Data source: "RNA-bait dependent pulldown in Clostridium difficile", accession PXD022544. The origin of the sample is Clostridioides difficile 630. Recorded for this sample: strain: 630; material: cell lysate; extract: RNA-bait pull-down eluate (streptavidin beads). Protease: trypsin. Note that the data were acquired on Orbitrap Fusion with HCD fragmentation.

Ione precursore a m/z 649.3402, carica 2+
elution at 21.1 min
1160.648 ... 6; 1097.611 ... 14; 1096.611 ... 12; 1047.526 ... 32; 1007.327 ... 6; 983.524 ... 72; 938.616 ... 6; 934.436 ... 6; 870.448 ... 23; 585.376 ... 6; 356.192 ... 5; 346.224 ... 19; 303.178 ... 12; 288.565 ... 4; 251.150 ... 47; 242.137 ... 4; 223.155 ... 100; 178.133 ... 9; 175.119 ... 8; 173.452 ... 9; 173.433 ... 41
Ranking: {"HIINQLM[Oxidation]EQR": "90%"}
Chemical formula: C54H92N18O17S
Calculated monoisotopic mass: 1296.6609 Da
Precursor error: +3.8 ppm
Share of listed intensity explained: 79%
Protein: Stage 0 sporulation protein A homolog (CD630_05370, Q188Y2)
Protein positions: 164-173
Protein's organism: Clostridioides difficile
Measured neutral mass: 1296.666 Da
Stretches of unproven order: H1-I2, N4-E8
What each peak is:
* 175.12 = y1
* 303.18 = y2
* 934.44 = y7
* 1047.53 = y8
* 251.15 = b2
* 870.45 = y7-64
* 983.52 = y8-64
* 1096.61 = y9-64
* 346.22 = b3-18
* 223.16 = a2
* 356.19 = int(INQ)
* 1097.61 = y9-64 isotope